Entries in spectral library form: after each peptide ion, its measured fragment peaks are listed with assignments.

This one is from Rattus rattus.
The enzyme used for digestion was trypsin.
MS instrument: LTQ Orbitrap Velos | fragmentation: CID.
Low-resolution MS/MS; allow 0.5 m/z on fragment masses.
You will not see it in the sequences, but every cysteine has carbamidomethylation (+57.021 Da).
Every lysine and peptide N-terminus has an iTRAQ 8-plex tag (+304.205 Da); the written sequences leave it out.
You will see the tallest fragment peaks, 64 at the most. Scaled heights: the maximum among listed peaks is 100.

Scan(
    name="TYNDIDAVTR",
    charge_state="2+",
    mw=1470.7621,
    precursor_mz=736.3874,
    productMz=[205.08, 251.25, 257.23, 258.28, 259.26, 260.36, 271.30, 272.22, 276.26, 316.30, 362.41, 375.44, 388.43, 406.32, 428.43, 429.36, 446.34, 447.37, 448.32, 474.31, 500.34, 544.80, 551.29, 561.37, 569.45, 589.37, 590.24, 648.78, 674.44, 675.51, 683.52, 692.88, 706.13, 771.43, 776.61, 780.45, 781.72, 789.52, 790.56, 798.47, 799.62, 865.63, 903.64, 904.56, 911.64, 929.56, 1008.64, 1025.67, 1026.63, 1027.63, 1050.72, 1066.56, 1067.65, 1097.62, 1106.63, 1167.71, 1168.71, 1169.77, 1196.88, 1250.82, 1323.76, 1325.63, 1328.64, 1332.89],
    h=[5, 4, 7, 5, 46, 7, 4, 5, 9, 5, 5, 5, 17, 10, 7, 7, 100, 18, 6, 6, 6, 8, 12, 6, 5, 11, 7, 6, 51, 16, 6, 5, 5, 6, 6, 6, 5, 10, 8, 55, 16, 5, 18, 11, 4, 8, 5, 5, 31, 15, 5, 15, 11, 8, 6, 49, 30, 11, 6, 5, 5, 4, 5, 7],
    ann=["", "", "", "", "y2-NH3", "", "", "", "y2", "", "", "y3", "", "b1", "", "", "y4", "y4 M+1", "", "", "", "", "b2-H2O", "y5", "b2", "", "", "", "y6", "y6 M+1", "b3", "", "", "y7-H2O", "", "b4-H2O", "", "y7", "", "b4", "b4 M+1", "", "y8", "y8 M+1", "b5", "", "b6-H2O", "", "b6", "b6 M+1", "", "y9", "y9 M+1", "b7", "", "", "", "", "", "", "", "", "", ""]
)
Assignment confidence: 0.99

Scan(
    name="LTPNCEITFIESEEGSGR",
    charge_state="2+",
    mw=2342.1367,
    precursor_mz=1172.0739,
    productMz=[347.22, 372.37, 376.35, 377.23, 390.34, 418.35, 419.40, 420.19, 424.24, 502.38, 505.25, 517.49, 519.45, 520.41, 598.53, 614.32, 634.52, 680.55, 721.44, 833.51, 850.58, 862.54, 963.29, 993.46, 1020.55, 1110.81, 1132.79, 1133.69, 1211.53, 1212.61, 1215.76, 1305.90, 1307.62, 1324.53, 1325.72, 1337.95, 1353.09, 1381.60, 1393.71, 1453.78, 1493.85, 1495.00, 1504.95, 1566.81, 1597.75, 1606.24, 1615.10, 1615.80, 1623.06, 1623.95, 1624.91, 1721.97, 1727.91, 1807.73, 1824.98, 1825.95, 1827.01, 1908.70, 1926.01, 1926.99, 1928.14, 1951.06, 1969.00, 1995.14],
    h=[5, 9, 16, 7, 5, 100, 22, 6, 9, 7, 13, 6, 8, 8, 6, 9, 5, 5, 31, 9, 23, 6, 11, 5, 10, 11, 10, 5, 20, 18, 10, 6, 6, 15, 6, 6, 5, 7, 6, 14, 7, 13, 7, 5, 5, 6, 6, 7, 6, 6, 6, 5, 6, 5, 79, 64, 32, 8, 41, 26, 13, 5, 10, 5],
    ann=["", "", "y4", "", "a1", "b1", "b1 M+1", "", "", "", "y5", "", "b2", "", "b3-H2O", "", "y6", "", "y7", "y8-NH3", "y8", "a5", "y9 or y17^2", "", "", "y10", "b7", "b7 M+1", "y11", "y11 M+1", "b8-H2O", "", "y12-NH3", "y12", "y12 M+1", "", "", "", "", "y13", "b10", "", "", "", "", "", "", "", "b11", "b11 M+1", "", "", "y15", "", "y16", "y16 M+1", "", "", "y17", "y17 M+1", "", "b14-NH3", "", ""]
)
Assignment confidence: 0.99

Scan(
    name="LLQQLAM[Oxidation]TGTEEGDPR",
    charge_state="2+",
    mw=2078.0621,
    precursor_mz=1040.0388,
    productMz=[289.42, 305.33, 313.50, 366.29, 372.39, 374.37, 376.24, 387.34, 392.42, 400.37, 418.42, 506.13, 531.45, 571.18, 616.49, 659.33, 670.38, 769.62, 787.51, 797.54, 799.66, 801.42, 810.68, 838.59, 860.37, 875.52, 901.61, 956.85, 961.66, 971.85, 1097.61, 1118.75, 1189.49, 1218.69, 1220.85, 1281.64, 1292.56, 1314.67, 1322.79, 1345.77, 1356.84, 1357.79, 1372.81, 1394.99, 1434.58, 1457.97, 1467.73, 1533.08, 1542.80, 1549.85, 1574.95, 1611.11, 1636.12, 1643.86, 1689.14, 1709.03, 1711.15, 1743.98, 1744.97, 1775.95, 1808.02, 1809.12, 1922.03, 1943.37],
    h=[3, 16, 4, 5, 4, 20, 16, 5, 3, 6, 17, 4, 24, 7, 4, 7, 4, 5, 10, 6, 8, 8, 5, 4, 11, 6, 10, 4, 3, 9, 9, 7, 7, 9, 5, 16, 5, 6, 5, 10, 9, 4, 4, 5, 4, 4, 4, 4, 6, 6, 8, 4, 10, 5, 7, 3, 7, 36, 19, 7, 100, 37, 5, 6],
    ann=["", "", "", "", "", "", "", "y3", "", "", "b1", "", "b2", "", "", "b3", "", "b4-H2O", "b4", "", "", "", "", "", "y8", "", "", "", "y9", "b6", "", "b7", "", "", "", "", "y12", "", "", "", "", "", "", "", "", "", "", "", "", "", "", "", "b12", "y15-H2O", "", "", "", "", "", "", "b14", "b14 M+1", "", ""]
)
Assignment confidence: 0.99

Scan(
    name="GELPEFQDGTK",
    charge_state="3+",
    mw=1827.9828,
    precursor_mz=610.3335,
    productMz=[201.19, 219.24, 221.19, 227.19, 267.10, 276.28, 281.15, 305.35, 353.86, 355.20, 362.44, 374.31, 391.25, 409.01, 416.04, 417.91, 426.97, 450.68, 451.43, 452.41, 473.78, 475.44, 482.30, 489.47, 490.49, 491.35, 492.35, 500.22, 500.92, 502.28, 503.25, 552.42, 553.47, 576.43, 577.51, 604.43, 617.34, 618.33, 639.32, 667.13, 674.24, 681.14, 688.48, 689.86, 690.55, 706.49, 707.48, 724.51, 725.52, 730.47, 763.19, 770.66, 805.86, 816.58, 817.51, 829.75, 830.56, 831.50, 834.46, 835.60, 852.50, 977.59, 978.61, 1105.61],
    h=[6, 6, 6, 8, 17, 10, 6, 5, 6, 61, 6, 9, 10, 13, 7, 15, 7, 6, 63, 7, 6, 6, 6, 27, 7, 100, 11, 10, 5, 25, 5, 18, 11, 28, 8, 9, 19, 6, 7, 8, 5, 16, 8, 25, 14, 52, 11, 51, 10, 6, 21, 8, 5, 6, 9, 6, 98, 29, 13, 7, 7, 27, 10, 10],
    ann=["", "", "", "", "", "", "", "y3^2", "", "", "b1", "", "", "", "b5^2", "y5-H2O^2", "y5^2", "", "y1", "y1 M+1", "", "", "", "b6^2", "", "b2", "b2 M+1", "y6^2", "", "", "", "y2", "", "a3", "", "b3", "", "", "b9^2", "", "", "b10-H2O^2", "", "b10^2", "", "y4-H2O", "", "y4", "y4 M+1", "", "", "", "", "", "", "", "b5", "b5 M+1", "", "", "y5", "b6", "b6 M+1", "b7"]
)
Assignment confidence: 0.99